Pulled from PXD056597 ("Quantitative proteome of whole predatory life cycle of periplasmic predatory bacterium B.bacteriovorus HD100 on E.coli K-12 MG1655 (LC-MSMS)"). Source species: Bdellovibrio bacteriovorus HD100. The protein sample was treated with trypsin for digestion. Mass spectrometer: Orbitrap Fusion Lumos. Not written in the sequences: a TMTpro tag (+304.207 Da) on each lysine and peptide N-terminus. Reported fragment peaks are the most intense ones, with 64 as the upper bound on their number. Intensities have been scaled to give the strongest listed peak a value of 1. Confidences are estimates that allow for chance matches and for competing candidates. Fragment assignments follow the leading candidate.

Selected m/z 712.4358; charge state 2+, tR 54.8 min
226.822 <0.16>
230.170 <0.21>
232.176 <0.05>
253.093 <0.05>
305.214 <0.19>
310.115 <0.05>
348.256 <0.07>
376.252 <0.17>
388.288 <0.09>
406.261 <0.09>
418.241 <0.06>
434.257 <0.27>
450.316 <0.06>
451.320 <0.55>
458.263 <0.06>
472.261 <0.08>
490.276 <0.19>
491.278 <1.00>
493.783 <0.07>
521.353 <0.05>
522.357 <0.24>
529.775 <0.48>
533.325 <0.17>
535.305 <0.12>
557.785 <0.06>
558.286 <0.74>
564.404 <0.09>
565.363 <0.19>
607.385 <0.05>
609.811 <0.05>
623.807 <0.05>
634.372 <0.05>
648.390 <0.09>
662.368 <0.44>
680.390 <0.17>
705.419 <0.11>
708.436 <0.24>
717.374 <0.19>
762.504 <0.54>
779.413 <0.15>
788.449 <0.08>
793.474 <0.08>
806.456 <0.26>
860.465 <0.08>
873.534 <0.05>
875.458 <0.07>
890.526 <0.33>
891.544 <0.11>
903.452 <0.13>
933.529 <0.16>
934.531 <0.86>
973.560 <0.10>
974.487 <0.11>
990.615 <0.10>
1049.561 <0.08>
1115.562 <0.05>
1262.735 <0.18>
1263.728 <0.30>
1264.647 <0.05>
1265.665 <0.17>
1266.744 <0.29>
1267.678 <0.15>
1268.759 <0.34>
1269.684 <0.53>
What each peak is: y1 = 451.320 | y2 = 564.404 | y4 = 762.504 | y5 = 891.544 | y6 = 990.615 | b1 = 434.257 | b2 = 533.325 | b3 = 662.368 | b5 = 860.465 | b6 = 973.560 | y5-H2O = 873.534 | a1 = 406.261 | a3 = 634.372 | whole tag = 305.214
Hits:
* EVEPTLK	90%
PTMs: only the fixed ones | Formula: C52[13C]14H112N10[15N]4O19 | Backbone bonds with an ion: 5 of 6 | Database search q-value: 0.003 | Species: Bdellovibrio bacteriovorus | Order not shown by the fragments: P4-T5
Probable co-eluting peptide: ADPEWAK, 2+, precursor 712.90. Ions: b2 = 491.278 | y2 = 522.357 | y3 = 708.436 | b4 = 717.374 | b5 = 903.452 | y5 = 934.531 | b6 = 974.487 | y6 = 1049.561